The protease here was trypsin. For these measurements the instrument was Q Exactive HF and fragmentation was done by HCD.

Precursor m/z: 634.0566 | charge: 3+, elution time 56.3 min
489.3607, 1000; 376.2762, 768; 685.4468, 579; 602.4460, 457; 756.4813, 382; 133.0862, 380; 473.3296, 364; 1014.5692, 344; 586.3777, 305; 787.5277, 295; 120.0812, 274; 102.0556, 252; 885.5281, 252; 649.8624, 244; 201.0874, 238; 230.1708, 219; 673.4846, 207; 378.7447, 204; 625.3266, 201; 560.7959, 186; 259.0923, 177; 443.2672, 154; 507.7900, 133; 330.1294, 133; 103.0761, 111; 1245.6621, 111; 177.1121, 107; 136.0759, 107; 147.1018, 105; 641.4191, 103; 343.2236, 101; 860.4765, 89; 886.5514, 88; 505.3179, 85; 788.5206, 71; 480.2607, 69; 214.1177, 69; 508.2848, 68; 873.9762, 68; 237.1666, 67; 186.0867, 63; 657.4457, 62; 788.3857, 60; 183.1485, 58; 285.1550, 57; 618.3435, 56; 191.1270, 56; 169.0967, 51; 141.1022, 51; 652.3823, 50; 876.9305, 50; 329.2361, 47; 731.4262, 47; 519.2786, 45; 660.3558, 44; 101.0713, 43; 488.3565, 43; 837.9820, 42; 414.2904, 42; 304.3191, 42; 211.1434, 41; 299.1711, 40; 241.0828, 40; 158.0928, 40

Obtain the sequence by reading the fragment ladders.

The precursor m/z of 634.0566 at charge 3+ translates to a neutral mass of 1899.148 Da.

Reading from the C-terminal end, the y series starts at water plus a proton (19.018):
y1 376.2762: +357.2584 = K(+229.16)
y2 489.3607: +113.0845 = L/I
y3 602.4460: +113.0853 = L/I
y4 673.4846: +71.0386 = A
y5 787.5277: +114.0431 = N
How far from the last y ion to MH+? 1112.63 = residues left unassigned

The b-ion series, read from the N-terminus, with a start of 1.007 (one proton):
b2 414.2904: +413.2831 = a mass that would fit A + L/I, after taking off the terminal +229.16
b4 586.3777: +172.0873 = a mass that would fit A + T
b5 685.4468: +99.0691 = V
b6 756.4813: +71.0345 = A
b7 885.5281: +129.0468 = E
b8 1014.5692: +129.0411 = E

The complement of y 787.5277 lies 99.07 from b 1014.5692: V

Putting the steps together: {413.2831}{172.0873}VAEEVNALLK[+229.1629]. This is not a full sequence. Leu and Ile weigh the same, so both are written L.

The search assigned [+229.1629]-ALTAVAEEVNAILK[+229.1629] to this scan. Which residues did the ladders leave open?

- [+229.1629]-AL: calculated 413.284, observed 413.2831
- TA: calculated 172.085, observed 172.0873
Whole peptide: calculated 1899.145 Da, measured 1899.148.

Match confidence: near certain, 99%
Fragment annotation: 102.0556 (Imm-E), 158.0928 (int NA-CO), 186.0867 (int NA), 201.0874 (int AE), 214.1177 (int VN), 230.1708 (intact tag), 241.0828 (int EE-H2O), 259.0923 (int EE), 285.1550 (int VNA), 299.1711 (int NAI), 330.1294 (int AEE), 376.2762 (y1), 414.2904 (b2), 489.3607 (y2), 586.3777 (b4), 602.4460 (y3), 673.4846 (y4), 685.4468 (b5), 756.4813 (b6), 787.5277 (y5), 885.5281 (b7), 1014.5692 (b8)